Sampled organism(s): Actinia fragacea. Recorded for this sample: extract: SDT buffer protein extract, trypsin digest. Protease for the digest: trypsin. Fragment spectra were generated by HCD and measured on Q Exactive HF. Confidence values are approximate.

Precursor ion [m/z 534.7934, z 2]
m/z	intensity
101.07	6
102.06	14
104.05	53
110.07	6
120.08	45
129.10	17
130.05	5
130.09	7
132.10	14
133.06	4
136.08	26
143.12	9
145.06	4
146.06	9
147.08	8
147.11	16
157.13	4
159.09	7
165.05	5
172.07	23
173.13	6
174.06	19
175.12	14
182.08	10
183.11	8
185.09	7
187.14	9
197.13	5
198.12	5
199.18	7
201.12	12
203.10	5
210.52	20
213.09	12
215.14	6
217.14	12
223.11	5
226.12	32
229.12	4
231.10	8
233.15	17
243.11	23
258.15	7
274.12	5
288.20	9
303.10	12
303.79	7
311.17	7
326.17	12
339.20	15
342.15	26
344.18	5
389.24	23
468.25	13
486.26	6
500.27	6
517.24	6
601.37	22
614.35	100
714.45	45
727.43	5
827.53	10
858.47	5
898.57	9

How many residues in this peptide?
The peptide is 9 residues long.

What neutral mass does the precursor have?
The neutral mass is 1067.572 Da, from (m/z − 1.00728) × 2.

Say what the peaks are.
mz,ion
147.11,y1 +K
389.24,y3 +IE
614.35,y5 +PQ
727.43,y6 +L
342.15,b3 +(-17.03)-QVM
129.10,y1-18
130.09,y1-17
258.15,y2-18
500.27,y4-17
183.11,a2
339.20,int. LPQ
468.25,int. PQIE
101.07,immonium Q
102.06,immonium E
104.05,immonium M

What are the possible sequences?
(-17.03)-QVMLPQIEK, probability 0.99
Likely interfering peptide: GNAIIAELLR, 2+, precursor 535.32. Ions: b2 172.07, y1 175.12, b3 243.11, y2 288.20, y5 601.37, y6 714.45, y7 827.53, y8 898.57